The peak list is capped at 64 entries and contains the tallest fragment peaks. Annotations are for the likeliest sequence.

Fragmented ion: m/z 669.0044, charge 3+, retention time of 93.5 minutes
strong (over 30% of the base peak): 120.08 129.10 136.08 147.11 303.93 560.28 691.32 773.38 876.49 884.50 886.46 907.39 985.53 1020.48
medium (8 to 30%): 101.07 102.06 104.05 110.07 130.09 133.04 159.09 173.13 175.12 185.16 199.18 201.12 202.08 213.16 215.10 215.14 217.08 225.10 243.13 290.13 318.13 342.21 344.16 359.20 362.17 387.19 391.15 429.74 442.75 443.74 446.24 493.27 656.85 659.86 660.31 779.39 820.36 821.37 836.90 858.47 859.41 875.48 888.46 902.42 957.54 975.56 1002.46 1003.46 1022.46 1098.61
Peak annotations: 175.12 y1 +R | 359.20 y3 +PS | 446.24 y4 +S | 560.28 y5 +N | 691.32 y6 +M | 820.36 y7 +E | 907.39 y8 +S | 1020.48 y9 +L | 773.38 b7 | 387.19 b7(2+) | 886.46 b8 +L | 443.74 b8(2+) | 985.53 b9 +V | 493.27 b9(2+) | 1098.61 b10 +L | 1002.46 y9-H2O | 1003.46 y9-NH3 | 858.47 a8 | 957.54 a9 | 173.13 LS-CO internal | 185.16 LV-CO internal | 201.12 LS internal | 202.08 NS internal | 213.16 LV internal | 215.14 LE-CO internal | 217.08 SE internal | 243.13 LE internal | 102.06 immonium E | 104.05 immonium M
Interpretation: SRTGLEELVLSEMNSPSR
How sure: 0.99
Next best: nothing close
Modifications: none
Formula: C82H141N25O31S
Precursor error: -1.6 ppm
Intensity explained: 51%
Bonds covered: 10 of 17
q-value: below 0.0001
Neutral mass: 2003.991 Da
Stretches of unproven order: S1-E7, P16-S17

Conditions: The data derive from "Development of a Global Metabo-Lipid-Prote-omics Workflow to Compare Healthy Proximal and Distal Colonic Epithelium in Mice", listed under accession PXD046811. Source species: Mus musculus. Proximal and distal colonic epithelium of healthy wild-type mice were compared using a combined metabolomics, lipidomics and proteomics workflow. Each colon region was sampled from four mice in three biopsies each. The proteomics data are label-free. Sample conditions: genotype: wild type; health: healthy. The peptides come from proteins digested with trypsin. Fragmentation was carried out by HCD, with Q Exactive HF-X as the instrument.